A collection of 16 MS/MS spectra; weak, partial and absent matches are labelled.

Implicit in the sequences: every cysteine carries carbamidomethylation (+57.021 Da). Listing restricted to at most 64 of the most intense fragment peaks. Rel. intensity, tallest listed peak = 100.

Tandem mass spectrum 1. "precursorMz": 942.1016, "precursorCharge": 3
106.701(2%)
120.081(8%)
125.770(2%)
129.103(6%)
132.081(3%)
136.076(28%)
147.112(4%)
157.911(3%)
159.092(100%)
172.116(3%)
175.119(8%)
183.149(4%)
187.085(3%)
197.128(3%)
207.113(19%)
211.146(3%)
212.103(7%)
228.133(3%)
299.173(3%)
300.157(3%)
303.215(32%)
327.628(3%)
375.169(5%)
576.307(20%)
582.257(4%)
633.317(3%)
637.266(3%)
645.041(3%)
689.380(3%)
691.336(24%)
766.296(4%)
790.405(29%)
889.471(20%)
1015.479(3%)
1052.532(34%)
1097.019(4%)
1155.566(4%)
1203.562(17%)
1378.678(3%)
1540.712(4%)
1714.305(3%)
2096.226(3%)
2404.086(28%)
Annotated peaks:
y1 +R 175.119
y2 +K 303.215
y5 +SAD 576.307
y6 +D 691.336
y7 +V 790.405
y8 +V 889.471
y9 +Y 1052.532
y17^2 1015.479
y18^2 +Y 1097.019
y20 +PN 2404.086
a2 207.113
int. PN 212.103
int. PNY 375.169
imm. F 120.081
imm. Y 136.076
imm. W 159.092
Candidate: AYWPNYFDEVDCLVYVVDSADKR 90%
Elemental formula: C129H182N30O40S

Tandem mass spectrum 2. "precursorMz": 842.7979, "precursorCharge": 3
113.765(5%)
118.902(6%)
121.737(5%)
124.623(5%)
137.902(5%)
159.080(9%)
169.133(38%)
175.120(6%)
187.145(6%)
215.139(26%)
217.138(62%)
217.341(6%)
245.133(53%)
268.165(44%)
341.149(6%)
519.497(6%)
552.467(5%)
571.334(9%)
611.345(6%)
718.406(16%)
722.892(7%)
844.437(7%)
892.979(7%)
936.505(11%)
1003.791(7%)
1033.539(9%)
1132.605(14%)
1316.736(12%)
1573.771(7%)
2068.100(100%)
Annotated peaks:
y1 +R 175.120
y5 571.334
y6 +F 718.406
y9 +DTV 1033.539
y10 +V 1132.605
y12 +AL 1316.736
y14^2 +GA 722.892
y16^2 +NE 844.437
y18^2 +AI 936.505
y20 +PV 2068.100
b2 +LM 245.133
a2 217.138
int. LT-28 187.145
int. LT 215.139
int. PVA 268.165
Candidate: LMLTPVAINEGAALVDTVFGNKPR 90%
Elemental formula: C113H188N30O33S

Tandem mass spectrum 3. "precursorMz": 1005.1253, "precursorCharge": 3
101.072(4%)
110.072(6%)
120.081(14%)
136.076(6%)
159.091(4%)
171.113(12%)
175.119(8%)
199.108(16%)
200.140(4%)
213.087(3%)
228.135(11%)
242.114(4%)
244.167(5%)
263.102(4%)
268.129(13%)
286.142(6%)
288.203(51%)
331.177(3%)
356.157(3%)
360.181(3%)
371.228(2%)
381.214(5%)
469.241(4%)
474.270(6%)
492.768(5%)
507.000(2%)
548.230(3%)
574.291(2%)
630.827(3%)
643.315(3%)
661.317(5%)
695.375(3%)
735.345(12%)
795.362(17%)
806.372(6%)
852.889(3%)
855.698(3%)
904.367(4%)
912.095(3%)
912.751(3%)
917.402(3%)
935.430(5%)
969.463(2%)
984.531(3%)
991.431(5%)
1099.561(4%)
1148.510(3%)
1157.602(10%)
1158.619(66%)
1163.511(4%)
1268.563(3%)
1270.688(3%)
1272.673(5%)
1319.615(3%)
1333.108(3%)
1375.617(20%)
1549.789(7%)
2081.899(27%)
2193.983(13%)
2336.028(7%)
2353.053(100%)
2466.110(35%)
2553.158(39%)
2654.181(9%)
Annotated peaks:
y1 +R 175.119
y2 +I 288.203
y4 +AD 474.270
y13^2 795.362
y14^2 +D 852.889
y15^2 +E 917.402
y17 +TF 2081.899
y19^2 +TL 1148.510
y20 +G 2353.053
y21 +L 2466.110
y22 +S 2553.158
y23 +T 2654.181
b2 +FD 263.102
b5 +PTS 548.230
b6 +L 661.317
y5-18^2 286.142
y20-17 2336.028
y22-17^2 1268.563
b6-18 643.315
int. LG 171.113
int. PT 199.108
int. DP 213.087
imm. F 120.081
imm. Y 136.076
Candidate: FDPTSLGTLTFEDTSNRDYYTDADIR 99%
Elemental formula: C131H193N33O49

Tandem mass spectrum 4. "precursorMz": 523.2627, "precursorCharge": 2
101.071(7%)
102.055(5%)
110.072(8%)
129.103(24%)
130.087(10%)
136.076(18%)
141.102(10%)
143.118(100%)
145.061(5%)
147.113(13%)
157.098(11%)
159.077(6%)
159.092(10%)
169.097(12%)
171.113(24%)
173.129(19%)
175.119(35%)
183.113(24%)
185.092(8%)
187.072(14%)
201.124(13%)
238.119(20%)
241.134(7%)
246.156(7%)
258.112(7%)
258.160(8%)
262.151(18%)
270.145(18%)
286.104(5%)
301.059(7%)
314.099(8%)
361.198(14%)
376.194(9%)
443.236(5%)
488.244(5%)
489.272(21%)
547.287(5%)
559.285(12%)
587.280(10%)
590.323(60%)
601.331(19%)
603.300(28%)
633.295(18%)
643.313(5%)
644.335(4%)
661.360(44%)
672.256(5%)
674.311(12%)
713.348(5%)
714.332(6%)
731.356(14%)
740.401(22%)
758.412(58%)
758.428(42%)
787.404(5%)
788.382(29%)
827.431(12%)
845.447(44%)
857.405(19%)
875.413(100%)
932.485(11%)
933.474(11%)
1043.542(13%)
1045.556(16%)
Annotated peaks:
y1 +R 175.119
y2 +W 361.198
y4 +NQ 603.300
y5 +Q 731.356
y6 +G 788.382
y7 +S 875.413
b2 +GI 171.113
y5-17 714.332
y7-18 857.405
a2 143.118
imm. Q 101.071
imm. W 159.092
Candidate: GISGQNQWR 99%
Elemental formula: C44H68N16O14

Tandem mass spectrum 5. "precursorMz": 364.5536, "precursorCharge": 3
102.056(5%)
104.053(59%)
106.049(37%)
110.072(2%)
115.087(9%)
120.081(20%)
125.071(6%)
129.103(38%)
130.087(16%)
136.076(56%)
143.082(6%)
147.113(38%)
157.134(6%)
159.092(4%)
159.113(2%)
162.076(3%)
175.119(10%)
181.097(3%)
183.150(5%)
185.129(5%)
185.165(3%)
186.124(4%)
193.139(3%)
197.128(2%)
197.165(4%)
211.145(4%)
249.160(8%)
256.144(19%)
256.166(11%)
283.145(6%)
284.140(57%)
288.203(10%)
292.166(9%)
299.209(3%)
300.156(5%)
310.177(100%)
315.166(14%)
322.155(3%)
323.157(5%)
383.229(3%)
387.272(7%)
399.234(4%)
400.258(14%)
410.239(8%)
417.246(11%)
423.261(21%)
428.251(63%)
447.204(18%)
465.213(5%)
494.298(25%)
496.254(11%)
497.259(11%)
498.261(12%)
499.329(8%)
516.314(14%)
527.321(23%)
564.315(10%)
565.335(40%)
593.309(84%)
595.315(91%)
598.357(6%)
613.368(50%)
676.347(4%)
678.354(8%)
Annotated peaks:
y1 +K 147.113
y2 +Y 310.177
y3 +L 423.261
y4 +A 494.298
y5 +A 565.335
b2 +KG 186.124
b3 +E 315.166
b4 +L 428.251
b5 +V 527.321
b6 +A 598.357
y1-18 129.103
y1-17 130.087
y2-18 292.166
b4-18 410.239
b8-17^2 383.229
a4 400.258
int. AAL 256.166
int. GEL 300.156
imm. E 102.056
imm. Y 136.076
Candidate: KGELVAALYK 99%
Elemental formula: C51H86N12O14

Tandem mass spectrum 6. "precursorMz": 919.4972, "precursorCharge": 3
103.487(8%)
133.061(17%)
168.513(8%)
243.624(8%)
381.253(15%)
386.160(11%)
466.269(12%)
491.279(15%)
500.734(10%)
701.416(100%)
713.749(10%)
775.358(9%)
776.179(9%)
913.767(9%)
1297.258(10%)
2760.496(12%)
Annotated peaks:
y5 491.279
y7 +PL 701.416
b5 466.269
Candidate: [Gln->pyro-Glu]-QALLGTTISVLCLDGTTQSLPLTGVSK 60% or something else 40%

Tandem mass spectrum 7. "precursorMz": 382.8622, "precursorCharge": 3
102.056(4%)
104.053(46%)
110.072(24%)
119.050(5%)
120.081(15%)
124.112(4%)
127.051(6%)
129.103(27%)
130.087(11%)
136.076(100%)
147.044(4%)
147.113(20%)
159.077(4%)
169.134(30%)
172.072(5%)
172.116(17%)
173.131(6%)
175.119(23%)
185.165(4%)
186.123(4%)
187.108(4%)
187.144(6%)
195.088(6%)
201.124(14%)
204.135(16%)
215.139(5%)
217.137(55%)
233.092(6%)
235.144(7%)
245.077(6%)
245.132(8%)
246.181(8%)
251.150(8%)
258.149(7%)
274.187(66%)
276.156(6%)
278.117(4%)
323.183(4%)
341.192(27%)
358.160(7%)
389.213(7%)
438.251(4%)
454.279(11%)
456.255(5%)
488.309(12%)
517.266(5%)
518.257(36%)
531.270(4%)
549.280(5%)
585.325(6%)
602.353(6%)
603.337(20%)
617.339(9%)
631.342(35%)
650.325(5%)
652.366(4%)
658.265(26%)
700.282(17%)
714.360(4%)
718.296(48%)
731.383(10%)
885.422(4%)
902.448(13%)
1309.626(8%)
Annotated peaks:
y1 +K 147.113
y2 +G 204.135
y3 +H 341.192
y4 +I 454.279
y5 +Y 617.339
y6 +N 731.383
y8 +GN 902.448
b2 +IM 245.132
y1-18 129.103
y1-17 130.087
y2-18 186.123
y2-17 187.108
y3-18 323.183
y6-17 714.360
y8-17 885.422
a2 217.137
imm. M 104.053
imm. H 110.072
imm. Y 136.076
Candidate: IMGNNYIHGK 99%
Elemental formula: C50H79N15O14S

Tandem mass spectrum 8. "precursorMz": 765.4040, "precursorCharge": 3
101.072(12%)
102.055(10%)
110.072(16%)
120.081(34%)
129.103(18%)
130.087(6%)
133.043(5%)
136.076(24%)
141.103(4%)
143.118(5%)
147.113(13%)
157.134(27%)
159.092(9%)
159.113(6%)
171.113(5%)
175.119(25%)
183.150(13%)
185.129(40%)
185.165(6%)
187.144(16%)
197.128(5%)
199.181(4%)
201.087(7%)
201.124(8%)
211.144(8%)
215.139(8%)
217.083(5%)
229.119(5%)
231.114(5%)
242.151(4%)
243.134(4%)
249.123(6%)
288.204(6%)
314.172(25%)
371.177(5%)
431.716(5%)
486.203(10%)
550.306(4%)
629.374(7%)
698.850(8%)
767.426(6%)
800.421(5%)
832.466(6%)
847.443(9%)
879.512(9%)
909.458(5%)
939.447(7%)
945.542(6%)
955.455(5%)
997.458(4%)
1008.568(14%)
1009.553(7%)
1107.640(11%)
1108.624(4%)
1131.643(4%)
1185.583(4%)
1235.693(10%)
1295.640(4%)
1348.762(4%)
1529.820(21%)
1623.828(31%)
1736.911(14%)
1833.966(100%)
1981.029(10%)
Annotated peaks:
y1 +R 175.119
y2 +L 288.204
y5 +QNV 629.374
y7 +LH 879.512
y8 +E 1008.568
y9 +V 1107.640
y10 +Q 1235.693
y11 +L 1348.762
y13 +CD 1623.828
y14 +L 1736.911
y15 +P 1833.966
y16 +F 1981.029
b2 +LA 185.129
b3 +E 314.172
a2 157.134
int. PL-28 183.150
int. AE 201.087
int. DL-28 201.124
int. PL 211.144
int. EL-28 215.139
int. DL 229.119
int. LQ 242.151
int. EL 243.134
int. PLC 371.177
int. PLCD 486.203
imm. Q 101.072
imm. E 102.055
imm. H 110.072
imm. F 120.081
imm. C(cam) 133.043
Candidate: LAEFPLCDLQVELHQNVLR 99%
Elemental formula: C102H164N28O30S

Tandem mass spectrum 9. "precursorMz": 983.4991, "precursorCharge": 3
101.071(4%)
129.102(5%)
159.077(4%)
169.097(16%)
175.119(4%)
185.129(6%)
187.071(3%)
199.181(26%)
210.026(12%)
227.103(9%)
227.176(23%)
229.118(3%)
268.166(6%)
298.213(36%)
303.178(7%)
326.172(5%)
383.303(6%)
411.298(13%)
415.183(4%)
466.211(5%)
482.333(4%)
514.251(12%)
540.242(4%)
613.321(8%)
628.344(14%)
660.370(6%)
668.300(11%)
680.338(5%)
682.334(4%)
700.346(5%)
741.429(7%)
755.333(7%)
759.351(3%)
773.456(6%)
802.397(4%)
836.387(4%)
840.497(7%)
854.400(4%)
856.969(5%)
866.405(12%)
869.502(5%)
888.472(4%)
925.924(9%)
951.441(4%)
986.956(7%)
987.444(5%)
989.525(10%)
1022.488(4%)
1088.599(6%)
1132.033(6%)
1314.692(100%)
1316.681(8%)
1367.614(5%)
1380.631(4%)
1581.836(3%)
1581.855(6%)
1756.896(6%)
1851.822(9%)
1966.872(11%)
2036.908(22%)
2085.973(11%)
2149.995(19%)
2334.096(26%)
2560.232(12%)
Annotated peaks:
y1 +R 175.119
y6 660.370
y7 +I 773.456
y8 +D 888.472
y9 +T 989.525
y10 +V 1088.599
y12 +PE 1314.692
y15 +PAV 1581.855
b2 +EV 229.118
b4 +EG 415.183
b5 +V 514.251
b6 +V 613.321
b7 +S 700.346
b7-18 682.334
int. PAV 268.166
int. VPE 326.172
int. PADQQ 540.242
int. PADQQQ 668.300
imm. Q 101.071
Candidate: EVEGVVSPADQQQPAVPEVTDITLEAAR 90%
Elemental formula: C126H206N34O47

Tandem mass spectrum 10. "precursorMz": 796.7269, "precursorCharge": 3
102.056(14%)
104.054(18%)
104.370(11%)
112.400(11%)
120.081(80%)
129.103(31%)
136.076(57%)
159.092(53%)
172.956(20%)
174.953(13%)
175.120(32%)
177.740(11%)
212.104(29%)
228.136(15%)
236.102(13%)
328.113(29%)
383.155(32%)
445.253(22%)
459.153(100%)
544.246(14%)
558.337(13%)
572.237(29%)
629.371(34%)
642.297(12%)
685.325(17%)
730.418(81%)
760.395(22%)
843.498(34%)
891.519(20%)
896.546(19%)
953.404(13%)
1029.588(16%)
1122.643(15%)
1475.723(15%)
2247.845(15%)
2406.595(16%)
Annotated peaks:
y1 +R 175.120
y4 +NVG 445.253
y5 +I 558.337
y6 +A 629.371
y7 +T 730.418
y8 +L 843.498
y9 +W 1029.588
b3 +[Gln->pyro-Glu]-QSE 328.113
b4 +M 459.153
b5 +I 572.237
b6 +L 685.325
a5 544.246
int. NP 212.104
int. IN 228.136
imm. E 102.056
imm. M 104.054
imm. Y 136.076
imm. W 159.092
Candidate: [Gln->pyro-Glu]-QSEMILANPNDYWLTAINVGR 99%
Elemental formula: C106H162N28O33S

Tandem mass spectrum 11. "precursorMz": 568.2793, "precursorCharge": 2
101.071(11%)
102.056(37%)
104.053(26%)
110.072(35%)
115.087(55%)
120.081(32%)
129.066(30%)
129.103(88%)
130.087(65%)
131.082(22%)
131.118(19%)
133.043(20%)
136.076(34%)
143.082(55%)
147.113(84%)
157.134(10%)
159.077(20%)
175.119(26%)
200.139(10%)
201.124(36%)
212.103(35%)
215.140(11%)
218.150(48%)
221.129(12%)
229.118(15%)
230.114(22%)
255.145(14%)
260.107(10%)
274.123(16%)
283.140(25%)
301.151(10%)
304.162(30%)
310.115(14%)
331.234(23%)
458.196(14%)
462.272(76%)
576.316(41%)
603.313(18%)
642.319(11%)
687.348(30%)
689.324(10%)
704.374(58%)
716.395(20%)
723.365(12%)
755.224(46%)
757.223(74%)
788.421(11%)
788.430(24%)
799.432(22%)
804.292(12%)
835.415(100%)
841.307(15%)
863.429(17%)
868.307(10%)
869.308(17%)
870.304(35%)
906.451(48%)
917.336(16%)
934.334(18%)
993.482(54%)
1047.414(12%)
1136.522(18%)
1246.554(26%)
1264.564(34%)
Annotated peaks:
y1 +K 147.113
y2 +A 218.150
y4 +PF 462.272
y5 +N 576.316
y6 +Q 704.374
y7 +M 835.415
y8 +A 906.451
y9 +S 993.482
b2 +AA 143.082
b3 +S 230.114
b4 +A 301.151
y1-18 129.103
y1-17 130.087
y2-18 200.139
y2-17 201.124
y6-17 687.348
b3-18 212.103
b4-18 283.140
a2 115.087
int. AS-28 131.082
int. AS 159.077
int. MQ 260.107
imm. Q 101.071
imm. M 104.053
imm. F 120.081
Candidate: AASAMQNPFAK 99%
Elemental formula: C49H78N14O15S

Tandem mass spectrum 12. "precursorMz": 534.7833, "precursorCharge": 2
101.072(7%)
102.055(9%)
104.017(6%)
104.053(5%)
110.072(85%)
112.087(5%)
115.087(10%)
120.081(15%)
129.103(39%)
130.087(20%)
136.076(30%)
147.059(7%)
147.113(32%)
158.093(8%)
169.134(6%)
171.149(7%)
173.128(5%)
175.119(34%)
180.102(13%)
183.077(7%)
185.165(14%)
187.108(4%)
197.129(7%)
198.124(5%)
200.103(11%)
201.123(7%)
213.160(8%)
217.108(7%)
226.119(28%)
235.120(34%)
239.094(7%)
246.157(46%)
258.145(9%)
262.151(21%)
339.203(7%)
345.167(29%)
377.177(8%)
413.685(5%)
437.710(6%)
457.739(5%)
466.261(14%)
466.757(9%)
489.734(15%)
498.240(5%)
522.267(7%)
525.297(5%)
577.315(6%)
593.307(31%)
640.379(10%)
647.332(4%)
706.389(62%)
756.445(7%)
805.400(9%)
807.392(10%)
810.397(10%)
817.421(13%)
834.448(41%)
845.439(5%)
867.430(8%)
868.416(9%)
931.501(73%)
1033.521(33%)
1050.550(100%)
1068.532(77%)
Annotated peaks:
y1 +R 175.119
y2 +A 246.157
y4 +FE 522.267
y5 +A 593.307
y6 +L 706.389
y7 +Q 834.448
y8 +P 931.501
b2 +HP 235.120
y1-17 158.093
y7-17 817.421
y8-17^2 457.739
b2-18 217.108
b3-18 345.167
b7-18 805.400
int. PQ-28 198.124
int. PQ 226.119
int. PQL 339.203
imm. Q 101.072
imm. E 102.055
imm. H 110.072
imm. R-17 112.087
imm. F 120.081
Candidate: HPQLAFEAR 99%
Elemental formula: C48H73N15O13

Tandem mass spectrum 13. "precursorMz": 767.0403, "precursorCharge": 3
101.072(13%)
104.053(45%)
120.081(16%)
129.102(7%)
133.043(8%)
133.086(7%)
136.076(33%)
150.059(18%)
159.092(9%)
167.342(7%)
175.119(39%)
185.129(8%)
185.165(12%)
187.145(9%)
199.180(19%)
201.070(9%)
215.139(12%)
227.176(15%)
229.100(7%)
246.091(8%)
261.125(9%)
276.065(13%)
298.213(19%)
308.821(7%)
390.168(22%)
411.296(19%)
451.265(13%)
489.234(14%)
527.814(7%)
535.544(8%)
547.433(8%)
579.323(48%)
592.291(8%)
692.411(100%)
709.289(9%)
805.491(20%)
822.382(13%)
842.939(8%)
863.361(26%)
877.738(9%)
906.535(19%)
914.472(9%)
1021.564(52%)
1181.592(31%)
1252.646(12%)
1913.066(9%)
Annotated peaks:
y1 +R 175.119
y3 +YL 451.265
y4 +Q 579.323
y5 +L 692.411
y6 +L 805.491
y7 +T 906.535
y8 +D 1021.564
y9 +C 1181.592
y10 +A 1252.646
b2 +MN 246.091
b7 863.361
int. IA 185.129
int. TL-28 187.145
int. LL-28 199.180
int. TL 215.139
int. LL 227.176
int. PY 261.125
int. CD 276.065
int. PYE 390.168
int. PYEV 489.234
imm. Q 101.072
imm. M 104.053
imm. C(cam) 133.043
imm. Y 136.076
Candidate: MNPYEVEIAACDTLLQYLR 99%
Elemental formula: C101H159N25O32S2

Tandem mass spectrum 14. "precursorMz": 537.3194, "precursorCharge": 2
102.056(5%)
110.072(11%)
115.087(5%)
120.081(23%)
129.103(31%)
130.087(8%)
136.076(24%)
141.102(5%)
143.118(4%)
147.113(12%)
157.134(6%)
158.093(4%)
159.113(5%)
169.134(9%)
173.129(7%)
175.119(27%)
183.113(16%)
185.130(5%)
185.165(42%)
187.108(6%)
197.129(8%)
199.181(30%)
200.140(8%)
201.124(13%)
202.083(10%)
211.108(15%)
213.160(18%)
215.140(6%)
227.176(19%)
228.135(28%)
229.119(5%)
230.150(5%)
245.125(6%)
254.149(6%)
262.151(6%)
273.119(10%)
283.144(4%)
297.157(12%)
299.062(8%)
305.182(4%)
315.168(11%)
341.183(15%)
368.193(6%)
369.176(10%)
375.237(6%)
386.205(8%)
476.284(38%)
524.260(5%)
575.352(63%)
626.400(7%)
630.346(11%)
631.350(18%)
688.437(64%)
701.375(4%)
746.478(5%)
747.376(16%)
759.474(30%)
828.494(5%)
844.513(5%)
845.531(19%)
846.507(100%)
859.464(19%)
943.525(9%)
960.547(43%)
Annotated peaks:
y1 +R 175.119
y2 +S 262.151
y3 +L 375.237
y4 +T 476.284
y5 +V 575.352
y6 +L 688.437
y7 +A 759.474
y8 +S 846.507
y9 +N 960.547
b2 +IN 228.135
b3 +S 315.168
b4 +A 386.205
y1-17 158.093
y2-17 245.125
y8-18 828.494
y9-17 943.525
b2-17 211.108
b3-18 297.157
b4-18 368.193
b4-17 369.176
a2 200.140
int. AL-28 157.134
int. VT-28 173.129
int. VT-18 183.113
int. AL 185.130
int. LV-28 185.165
int. TL-18 197.129
int. VT 201.124
int. NS 202.083
int. LV 213.160
int. TL 215.140
int. NSA 273.119
Candidate: INSALVTLSR 99%
Elemental formula: C46H84N14O15

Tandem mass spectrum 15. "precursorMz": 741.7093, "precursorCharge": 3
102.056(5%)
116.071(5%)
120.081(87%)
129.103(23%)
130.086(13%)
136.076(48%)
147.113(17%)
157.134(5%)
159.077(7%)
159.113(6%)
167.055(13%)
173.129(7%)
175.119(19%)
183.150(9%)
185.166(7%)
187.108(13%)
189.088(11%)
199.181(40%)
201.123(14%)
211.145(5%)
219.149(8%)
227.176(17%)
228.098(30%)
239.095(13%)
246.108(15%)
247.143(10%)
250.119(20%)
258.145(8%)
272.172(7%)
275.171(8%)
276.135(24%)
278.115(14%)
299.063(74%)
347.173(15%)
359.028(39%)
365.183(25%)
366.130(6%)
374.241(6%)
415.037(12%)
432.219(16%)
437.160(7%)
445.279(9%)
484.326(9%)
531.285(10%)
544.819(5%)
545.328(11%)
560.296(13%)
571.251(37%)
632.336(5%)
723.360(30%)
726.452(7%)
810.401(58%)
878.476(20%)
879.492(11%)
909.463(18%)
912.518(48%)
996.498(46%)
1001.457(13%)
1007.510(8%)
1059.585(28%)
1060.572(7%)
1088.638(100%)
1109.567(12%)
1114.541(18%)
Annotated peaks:
y1 +K 147.113
y2 +Q 275.171
y3 +V 374.241
y4 +A 445.279
y5 +D 560.296
y6 +Y 723.360
y7 +S 810.401
y8 +V 909.463
y9 +S 996.498
y10 +L 1109.567
b2 +II 227.176
b9 1001.457
b10 +L 1114.541
y1-18 129.103
y1-17 130.086
y2-17 258.145
a2 199.181
int. SYD 366.130
imm. E 102.056
imm. Y 136.076
Candidate: IIEGGEWSELLSVSYDAVQK 99%
Elemental formula: C100H155N23O34

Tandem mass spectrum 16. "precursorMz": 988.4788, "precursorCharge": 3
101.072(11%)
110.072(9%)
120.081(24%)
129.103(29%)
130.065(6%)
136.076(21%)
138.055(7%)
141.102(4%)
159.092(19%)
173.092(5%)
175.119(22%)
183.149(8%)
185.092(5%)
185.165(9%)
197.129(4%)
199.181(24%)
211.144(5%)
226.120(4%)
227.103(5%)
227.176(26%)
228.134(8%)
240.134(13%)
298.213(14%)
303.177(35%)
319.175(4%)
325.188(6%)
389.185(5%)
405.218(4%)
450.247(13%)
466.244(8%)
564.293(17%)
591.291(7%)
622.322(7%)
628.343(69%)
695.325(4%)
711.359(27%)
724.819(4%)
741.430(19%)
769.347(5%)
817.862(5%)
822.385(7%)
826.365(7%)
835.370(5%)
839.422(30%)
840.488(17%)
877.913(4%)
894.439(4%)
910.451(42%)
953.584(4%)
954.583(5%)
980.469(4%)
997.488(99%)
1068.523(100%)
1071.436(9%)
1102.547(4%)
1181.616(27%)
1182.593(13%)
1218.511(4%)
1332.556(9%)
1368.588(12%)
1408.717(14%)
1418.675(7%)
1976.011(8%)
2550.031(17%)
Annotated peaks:
y1 +R 175.119
y2 +Q 303.177
y3 +F 450.247
y4 +N 564.293
y5 +F 711.359
y6 +Q 839.422
y7 +A 910.451
y8 +S 997.488
y9 +A 1068.523
y10 +L 1181.616
y13 +GGL 1408.717
b3 +EKF 405.218
b4 +W 591.291
b16^2 835.370
y6-17 822.385
y8-17 980.469
b2-18 240.134
b14-18^2 769.347
b16-18^2 826.365
int. TA 173.092
int. LL-28 199.181
int. LL 227.176
int. GGL 228.134
int. LLA 298.213
imm. Q 101.072
imm. F 120.081
imm. W 159.092
Candidate: EKFWESTTSADTTAGGLLASAQFNFQR 99%
Elemental formula: C131H195N35O44

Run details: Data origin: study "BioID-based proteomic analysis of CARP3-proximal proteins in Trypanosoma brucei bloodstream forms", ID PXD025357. Biological source: Trypanosoma brucei. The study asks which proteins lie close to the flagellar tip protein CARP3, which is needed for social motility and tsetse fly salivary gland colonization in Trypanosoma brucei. Digestion enzyme: trypsin. The spectra were recorded on Q Exactive. Fragment peaks have been charge-reduced to 1+ wherever their charge could be determined.